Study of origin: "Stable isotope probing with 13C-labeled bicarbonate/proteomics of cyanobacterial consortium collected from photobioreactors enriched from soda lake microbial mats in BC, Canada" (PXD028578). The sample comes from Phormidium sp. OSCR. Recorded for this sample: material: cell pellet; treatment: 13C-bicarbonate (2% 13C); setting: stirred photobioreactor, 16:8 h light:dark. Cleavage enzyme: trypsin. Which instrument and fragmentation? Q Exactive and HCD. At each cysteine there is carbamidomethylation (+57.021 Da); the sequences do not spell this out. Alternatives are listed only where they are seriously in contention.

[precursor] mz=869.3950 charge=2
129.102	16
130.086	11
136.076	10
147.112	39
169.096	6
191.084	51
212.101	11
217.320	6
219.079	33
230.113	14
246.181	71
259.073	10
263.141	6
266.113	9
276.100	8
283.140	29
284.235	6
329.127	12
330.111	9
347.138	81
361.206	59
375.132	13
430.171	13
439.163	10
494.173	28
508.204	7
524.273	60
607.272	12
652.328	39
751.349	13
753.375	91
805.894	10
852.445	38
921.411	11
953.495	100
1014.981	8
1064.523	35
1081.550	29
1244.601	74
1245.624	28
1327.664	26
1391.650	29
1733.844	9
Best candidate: M[+15.9949]AQM[+15.9949]YQTVTQYDVK (confidence 0.99)
Modifications: oxidation on M1 and oxidation on M4; Elemental formula: C74H116N18O26S2; Calculated monoisotopic mass: 1736.7750 Da; Matched intensity: 87%; Bonds covered: 12 of 13; Precursor neutral mass: 1736.775 Da; Order not shown by the fragments: M1-A2
Fragment matches:
m/z 147.112: y1
m/z 246.181: y2
m/z 361.206: y3
m/z 524.273: y4
m/z 652.328: y5
m/z 753.375: y6
m/z 852.445: y7
m/z 953.495: y8
m/z 1081.550: y9
m/z 1244.601: y10
m/z 1391.650: y11
m/z 219.079: b2
m/z 347.138: b3
m/z 494.173: b4
m/z 129.102: y1-H2O
m/z 130.086: y1-NH3
m/z 1064.523: y9-NH3
m/z 751.349: y12-H2O(2+)
m/z 283.140: b3-CH4SO
m/z 329.127: b3-H2O
m/z 330.111: b3-NH3
m/z 430.171: b4-CH4SO
m/z 921.411: b8-CH4SO
m/z 191.084: a2
m/z 212.101: QT-H2O internal
m/z 230.113: QT internal
m/z 276.100: QM[+15.9949] internal
m/z 439.163: QM[+15.9949]Y internal
m/z 508.204: TQYD internal
m/z 136.076: Y immonium